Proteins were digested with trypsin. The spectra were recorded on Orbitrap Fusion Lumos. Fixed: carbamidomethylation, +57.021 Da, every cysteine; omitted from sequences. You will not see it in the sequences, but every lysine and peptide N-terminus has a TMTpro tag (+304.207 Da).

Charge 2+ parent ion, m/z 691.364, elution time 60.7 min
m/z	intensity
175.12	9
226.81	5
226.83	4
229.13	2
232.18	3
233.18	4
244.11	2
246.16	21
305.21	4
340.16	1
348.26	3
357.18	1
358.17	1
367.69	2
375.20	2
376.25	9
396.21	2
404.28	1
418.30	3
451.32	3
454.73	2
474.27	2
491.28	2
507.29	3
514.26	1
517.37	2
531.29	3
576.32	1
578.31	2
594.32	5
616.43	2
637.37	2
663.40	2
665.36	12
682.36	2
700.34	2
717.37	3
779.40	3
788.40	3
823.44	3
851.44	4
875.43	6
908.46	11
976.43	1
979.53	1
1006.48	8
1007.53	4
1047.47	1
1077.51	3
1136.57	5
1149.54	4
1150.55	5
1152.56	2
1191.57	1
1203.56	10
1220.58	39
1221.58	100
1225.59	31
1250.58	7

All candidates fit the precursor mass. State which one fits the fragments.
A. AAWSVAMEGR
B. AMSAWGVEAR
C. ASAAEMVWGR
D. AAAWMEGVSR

AMSAWGVEAR, option B.

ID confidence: 0.99
Ions assigned: 246.16 [y2], 665.36 [b4], 908.46 [b6], 376.25 [b1], 175.12 [y1], 1006.48 [y9], 875.43 [y8], 594.32 [b3], 1136.57 [b8], 851.44 [b5], 1007.53 [b7], 305.21 [tag ion], 348.26 [a1], 531.29 [y5], 717.37 [y6], 507.29 [b2], 788.40 [y7], 823.44 [a5], 229.13 [y2-NH3], 700.34 [y6-NH3], 682.36 [p-H2O++], 637.37 [a4], 375.20 [y3], 474.27 [y4], 357.18 [int(GVEA)], 358.17 [y3-NH3], 514.26 [y5-NH3], 979.53 [a7]